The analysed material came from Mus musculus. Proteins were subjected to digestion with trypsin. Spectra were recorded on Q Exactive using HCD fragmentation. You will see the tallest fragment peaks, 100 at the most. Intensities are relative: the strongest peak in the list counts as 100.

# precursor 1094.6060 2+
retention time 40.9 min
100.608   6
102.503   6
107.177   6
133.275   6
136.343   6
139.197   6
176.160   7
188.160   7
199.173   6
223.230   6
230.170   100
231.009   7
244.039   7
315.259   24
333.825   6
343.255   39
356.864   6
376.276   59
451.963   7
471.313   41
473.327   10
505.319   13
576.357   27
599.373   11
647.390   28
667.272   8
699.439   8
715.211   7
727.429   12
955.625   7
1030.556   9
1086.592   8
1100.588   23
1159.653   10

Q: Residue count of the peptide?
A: Length: 16 residues.

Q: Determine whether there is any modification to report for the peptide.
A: Yes, it bears a TMT 6/10/11-plex tag on the N-terminus and a TMT 6/10/11-plex tag on K16.

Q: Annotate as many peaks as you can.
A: 376.28 y1 +K(+229.16); 505.32 y2 +E; 576.36 y3 +A; 647.39 y4 +A; 1159.65 y9; 343.26 b1 +(+229.16)-L; 471.31 b2 +Q; 599.37 b3 +Q; 727.43 b4 +Q; 1100.59 b8; 315.26 a1; 699.44 a4; 230.17 whole tag

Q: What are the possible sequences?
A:
1. (+229.16)-LQQQSSQAAQELAAEK(+229.16) | 0.99

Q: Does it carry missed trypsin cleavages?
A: There are none.